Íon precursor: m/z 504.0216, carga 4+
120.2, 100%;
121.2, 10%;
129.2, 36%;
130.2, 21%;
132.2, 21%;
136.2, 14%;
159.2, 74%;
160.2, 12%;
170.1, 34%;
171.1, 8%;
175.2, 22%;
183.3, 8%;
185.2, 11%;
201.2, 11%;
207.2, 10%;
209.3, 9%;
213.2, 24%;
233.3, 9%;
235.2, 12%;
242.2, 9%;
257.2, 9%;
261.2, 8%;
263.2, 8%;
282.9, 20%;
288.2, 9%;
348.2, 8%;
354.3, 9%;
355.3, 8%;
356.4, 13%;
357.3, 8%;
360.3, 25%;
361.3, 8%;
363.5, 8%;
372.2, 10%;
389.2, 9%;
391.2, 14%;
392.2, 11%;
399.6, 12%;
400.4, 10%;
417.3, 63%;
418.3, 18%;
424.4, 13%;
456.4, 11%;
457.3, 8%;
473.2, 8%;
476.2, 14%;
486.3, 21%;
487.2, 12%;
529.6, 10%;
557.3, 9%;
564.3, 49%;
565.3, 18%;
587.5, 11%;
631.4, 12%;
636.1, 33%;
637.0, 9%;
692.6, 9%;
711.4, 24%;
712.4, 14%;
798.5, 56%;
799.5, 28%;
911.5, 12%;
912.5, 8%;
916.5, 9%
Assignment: WSDIKLPDFLSFFGGKR [0.99]
Monoisotopic mass: 2012.0520 Da | Error: +2.6 ppm | Intensity explained: 56% | Protein's organism: Escherichia coli | Observed mass: 2012.057 Da | Residues the ladder does not order: W1-D3, I4-K5, D8-F9, G15-K16
Assignments:
mz,ion
120.2,imm F
159.2,imm W
175.2,y1
209.3,y4^2
282.9,y5^2
356.4,y6^2
360.3,y3
372.2,b6^2
389.2,b3
417.3,y4
418.3,y4+i
456.4,y8^2
564.3,y5
565.3,y5+i
587.5,y10^2
636.1,y11^2
692.6,y12^2
711.4,y6
712.4,y6+i
798.5,y7
799.5,y7+i
911.5,y8
912.5,y8+i

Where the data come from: Taxon: Escherichia coli. Sample conditions: material: cell pellet; medium: Mueller-Hinton II broth; time: overnight culture. Proteolysis was carried out with trypsin. Fragmentation was carried out by HCD, with Orbitrap Fusion Lumos as the instrument. Low-resolution MS/MS; allow 0.5 m/z on fragment masses.